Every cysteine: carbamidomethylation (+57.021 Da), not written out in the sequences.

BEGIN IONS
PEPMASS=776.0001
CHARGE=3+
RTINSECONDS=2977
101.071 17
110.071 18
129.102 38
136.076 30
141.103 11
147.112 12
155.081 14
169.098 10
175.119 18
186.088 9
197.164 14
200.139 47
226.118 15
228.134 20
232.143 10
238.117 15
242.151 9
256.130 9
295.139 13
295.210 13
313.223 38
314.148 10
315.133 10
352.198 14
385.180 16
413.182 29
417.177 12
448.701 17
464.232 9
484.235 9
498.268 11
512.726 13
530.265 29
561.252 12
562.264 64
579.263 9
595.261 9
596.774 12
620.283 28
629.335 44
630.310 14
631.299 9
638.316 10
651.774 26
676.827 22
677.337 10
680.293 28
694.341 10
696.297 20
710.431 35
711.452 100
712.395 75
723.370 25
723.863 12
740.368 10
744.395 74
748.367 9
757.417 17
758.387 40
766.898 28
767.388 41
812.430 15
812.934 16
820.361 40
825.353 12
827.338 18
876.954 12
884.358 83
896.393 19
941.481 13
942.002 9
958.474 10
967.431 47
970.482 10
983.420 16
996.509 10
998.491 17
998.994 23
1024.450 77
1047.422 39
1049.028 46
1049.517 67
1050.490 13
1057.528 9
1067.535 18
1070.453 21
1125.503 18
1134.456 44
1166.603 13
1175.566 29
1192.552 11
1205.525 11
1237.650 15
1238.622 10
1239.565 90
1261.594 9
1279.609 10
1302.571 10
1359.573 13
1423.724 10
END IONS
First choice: TLHPDNM(+15.99)AAGPASYGMTDTM(+15.99)GR (toss-up) / TLHPDNM(+15.99)AAGPASYGM(+15.99)TDTMGR (long shot)
Precursor neutral mass: 2324.978 Da
Fragment ions for the leading candidate: 110.071: imm. H, 136.076: imm. Y, 175.119: y1, 226.118: int AGP, 232.143: y2, 238.117: int PAS-H2O, 256.130: int PAS, 352.198: b3, 413.182: b7++, 448.701: b8++, 512.726: b10++, 561.252: b11++, 596.774: b12++, 651.774: y12++, 680.293: y13++, 696.297: y6, 820.361: y8-CH4SO, 825.353: b7, 827.338: y7, 884.358: y8, 896.393: b8, 967.431: b9, 983.420: y9-CH4SO, 1024.450: b10, 1047.422: y9, 1070.453: y10-CH4SO, 1134.456: y10, 1192.552: b12, 1359.573: y13
Probable co-eluting peptide: NAQAVAEYLSKNDK (2+), giving 147.112: y1, 186.088: b2, 314.148: b3, 385.180: b4, 1067.535: y9, 1166.603: y10, 1237.650: y11

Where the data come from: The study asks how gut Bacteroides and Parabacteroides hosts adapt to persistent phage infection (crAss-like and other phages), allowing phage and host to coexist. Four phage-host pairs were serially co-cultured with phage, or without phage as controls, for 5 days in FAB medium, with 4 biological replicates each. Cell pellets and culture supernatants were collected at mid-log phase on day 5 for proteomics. Protein cleavage by trypsin. Run on Orbitrap Exploris 480, fragmented with HCD.